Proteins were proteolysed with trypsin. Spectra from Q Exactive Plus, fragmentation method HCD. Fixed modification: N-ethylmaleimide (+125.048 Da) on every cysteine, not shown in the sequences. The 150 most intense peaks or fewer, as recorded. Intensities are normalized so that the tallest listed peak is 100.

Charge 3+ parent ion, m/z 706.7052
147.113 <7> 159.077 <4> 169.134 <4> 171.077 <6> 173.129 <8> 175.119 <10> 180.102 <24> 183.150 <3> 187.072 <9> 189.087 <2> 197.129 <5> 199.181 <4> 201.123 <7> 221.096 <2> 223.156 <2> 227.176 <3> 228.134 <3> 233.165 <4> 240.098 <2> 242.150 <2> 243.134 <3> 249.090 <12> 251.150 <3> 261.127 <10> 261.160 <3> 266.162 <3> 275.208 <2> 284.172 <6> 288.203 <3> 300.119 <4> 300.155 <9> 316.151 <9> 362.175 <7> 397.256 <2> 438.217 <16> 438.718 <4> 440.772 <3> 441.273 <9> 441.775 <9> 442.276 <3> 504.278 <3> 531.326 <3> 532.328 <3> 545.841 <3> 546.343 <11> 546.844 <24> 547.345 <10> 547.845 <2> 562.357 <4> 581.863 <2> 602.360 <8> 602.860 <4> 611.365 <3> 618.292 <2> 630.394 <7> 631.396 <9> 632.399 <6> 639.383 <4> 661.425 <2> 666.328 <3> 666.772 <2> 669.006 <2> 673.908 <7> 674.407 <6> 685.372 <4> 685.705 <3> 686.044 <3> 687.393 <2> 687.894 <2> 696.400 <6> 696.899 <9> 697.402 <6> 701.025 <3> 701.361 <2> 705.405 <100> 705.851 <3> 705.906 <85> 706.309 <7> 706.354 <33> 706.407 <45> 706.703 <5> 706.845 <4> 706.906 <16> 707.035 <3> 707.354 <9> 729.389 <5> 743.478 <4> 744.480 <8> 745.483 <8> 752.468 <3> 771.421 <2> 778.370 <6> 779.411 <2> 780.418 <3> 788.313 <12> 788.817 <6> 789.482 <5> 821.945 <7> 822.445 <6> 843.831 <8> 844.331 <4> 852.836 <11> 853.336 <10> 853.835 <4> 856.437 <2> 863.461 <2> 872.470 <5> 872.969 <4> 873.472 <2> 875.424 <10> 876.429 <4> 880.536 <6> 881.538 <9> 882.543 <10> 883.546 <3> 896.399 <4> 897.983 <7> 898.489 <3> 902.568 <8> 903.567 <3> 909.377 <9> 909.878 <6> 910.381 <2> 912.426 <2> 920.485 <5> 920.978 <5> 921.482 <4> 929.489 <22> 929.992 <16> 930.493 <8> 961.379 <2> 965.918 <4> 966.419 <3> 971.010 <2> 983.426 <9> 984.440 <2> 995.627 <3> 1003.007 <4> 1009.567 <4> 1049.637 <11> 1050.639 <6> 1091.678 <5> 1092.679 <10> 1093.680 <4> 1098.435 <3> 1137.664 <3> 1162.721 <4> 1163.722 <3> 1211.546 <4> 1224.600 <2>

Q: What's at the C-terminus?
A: K, that is, lysine.

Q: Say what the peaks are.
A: 147.113 [y1], 284.172 [y2], 397.256 [y3], 639.383 [y5], 752.468 [y6], 1009.567 [y8], 1137.664 [y9], 771.421 [y12++], 821.945 [y13++], 872.470 [y14++], 929.489 [y15++], 1003.007 [y16++], 669.006 [y16+++], 261.127 [b2], 266.162 [y2-H2O], 863.461 [y14-H2O++], 920.485 [y15-H2O++], 971.010 [y16-CH4SO++], 197.129 [b2-CH4SO], 685.372 [p-CH4SO+++], 701.025 [p-NH3+++], 706.703 [p+++], 685.705 [p-CH4SO+++ isotope], 686.044 [p-CH4SO+++ 2nd isotope], 701.361 [p-NH3+++ isotope], 707.035 [p+++ isotope], 822.445 [y13++ isotope], 872.969 [y14++ isotope], 873.472 [y14++ 2nd isotope], 920.978 [y15-H2O++ isotope], 921.482 [y15-H2O++ 2nd isotope], 929.992 [y15++ isotope], 930.493 [y15++ 2nd isotope]

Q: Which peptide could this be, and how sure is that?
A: LM(ox)NTTEFQKEQIELLHK, 90%